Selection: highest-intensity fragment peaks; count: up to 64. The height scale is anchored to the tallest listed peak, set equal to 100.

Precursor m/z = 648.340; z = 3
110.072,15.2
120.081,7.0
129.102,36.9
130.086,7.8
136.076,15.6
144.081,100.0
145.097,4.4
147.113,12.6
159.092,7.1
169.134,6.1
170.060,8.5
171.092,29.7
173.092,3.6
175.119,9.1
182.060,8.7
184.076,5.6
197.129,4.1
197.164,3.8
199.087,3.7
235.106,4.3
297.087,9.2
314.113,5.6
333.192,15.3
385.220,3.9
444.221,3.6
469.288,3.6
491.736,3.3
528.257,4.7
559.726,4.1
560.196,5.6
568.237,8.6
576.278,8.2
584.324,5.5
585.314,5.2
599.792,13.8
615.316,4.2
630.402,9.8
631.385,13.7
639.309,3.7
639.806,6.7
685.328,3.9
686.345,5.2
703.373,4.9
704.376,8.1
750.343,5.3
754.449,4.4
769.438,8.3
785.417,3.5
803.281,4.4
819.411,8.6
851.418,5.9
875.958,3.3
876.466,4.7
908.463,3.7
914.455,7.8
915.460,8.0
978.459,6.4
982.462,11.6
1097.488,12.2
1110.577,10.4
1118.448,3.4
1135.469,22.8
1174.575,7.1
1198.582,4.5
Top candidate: KLAYGVHPVEVAEEVM(+15.99)R - 0.90
Chemical formula: C86H139N23O26S
Share of listed intensity explained: 19%
Cleavages seen: 5 of 16
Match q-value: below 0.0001
Source protein: Dehydrogenase/reductase SDR family member 7C (Dhrs7c, Q8CHS7)
Precursor neutral mass: 1941.998 Da
Residues whose order the peaks leave open: K1-L2, A3-H7, P8-V9, E10-V11, A12-M16
Assignments: 175.12 y1 | 750.34 y6 | 978.46 y8 | 1174.58 y10 | 851.42 y15++ | 769.44 b7 | 385.22 b7++ | 686.35 y6-CH4SO | 785.42 y7-CH4SO | 914.46 y8-CH4SO | 1110.58 y10-CH4SO | 110.07 imm(H) | 136.08 imm(Y) | 915.46 y8-CH4SO 13C

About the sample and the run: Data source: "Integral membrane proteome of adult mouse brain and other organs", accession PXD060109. Sample organism: Mus musculus. Recorded for this sample: genotype: wild type; material: skeletal muscle; extract: integral membrane fraction (carbonate-extracted); time: adult. Protein cleavage by trypsin.